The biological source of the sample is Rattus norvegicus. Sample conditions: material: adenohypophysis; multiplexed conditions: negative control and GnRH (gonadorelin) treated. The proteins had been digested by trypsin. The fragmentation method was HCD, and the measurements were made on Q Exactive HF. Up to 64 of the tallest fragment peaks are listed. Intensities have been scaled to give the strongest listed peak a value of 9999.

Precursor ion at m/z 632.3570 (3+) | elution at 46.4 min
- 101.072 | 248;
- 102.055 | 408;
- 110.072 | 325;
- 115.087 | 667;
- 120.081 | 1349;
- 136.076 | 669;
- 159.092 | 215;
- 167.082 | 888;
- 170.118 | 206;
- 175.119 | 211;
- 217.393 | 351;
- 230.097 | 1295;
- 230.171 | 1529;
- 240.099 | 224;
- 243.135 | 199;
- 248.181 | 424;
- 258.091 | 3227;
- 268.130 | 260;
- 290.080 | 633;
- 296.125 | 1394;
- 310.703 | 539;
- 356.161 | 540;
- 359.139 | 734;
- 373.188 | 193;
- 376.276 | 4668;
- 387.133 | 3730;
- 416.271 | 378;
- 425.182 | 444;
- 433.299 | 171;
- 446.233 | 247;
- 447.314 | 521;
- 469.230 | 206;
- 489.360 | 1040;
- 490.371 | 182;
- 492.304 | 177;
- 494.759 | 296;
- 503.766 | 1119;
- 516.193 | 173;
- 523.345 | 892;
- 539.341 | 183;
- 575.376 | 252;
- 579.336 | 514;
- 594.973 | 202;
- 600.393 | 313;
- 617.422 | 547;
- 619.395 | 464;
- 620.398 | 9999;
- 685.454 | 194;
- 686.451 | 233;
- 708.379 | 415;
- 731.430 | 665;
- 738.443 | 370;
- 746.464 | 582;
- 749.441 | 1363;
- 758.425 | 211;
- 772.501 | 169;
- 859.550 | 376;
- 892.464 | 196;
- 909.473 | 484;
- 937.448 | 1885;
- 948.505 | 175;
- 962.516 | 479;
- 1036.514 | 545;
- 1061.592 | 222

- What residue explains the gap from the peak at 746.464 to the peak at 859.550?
  The residue matching the gap of 113.086 is leucine or isoleucine (L/I), residue mass 113.084.

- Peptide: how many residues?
  Length: 12 residues.

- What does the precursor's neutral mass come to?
  By the relation M = (m/z − 1.00728) × 3, M is 1894.049 Da.

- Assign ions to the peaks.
  101.072	immonium Q
102.055	immonium E
136.076	immonium Y
230.171	tag ion
376.276	y1
416.271	b2
489.360	y2
579.336	b3
600.393	y3-NH3
617.422	y3
708.379	b4
746.464	y4
859.550	y5
937.448	b6
1036.514	b7

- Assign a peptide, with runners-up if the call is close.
  #1 [+229.1629]-SVYENDVLEQLK[+229.1629]	very strong, 99%

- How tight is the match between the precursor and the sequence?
  By calculation the m/z is 632.3557, which means an error of +2.0 ppm.

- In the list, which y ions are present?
  y1, y2, y3, y4 and y5.

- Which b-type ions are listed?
  b2, b3, b4, b6 and b7.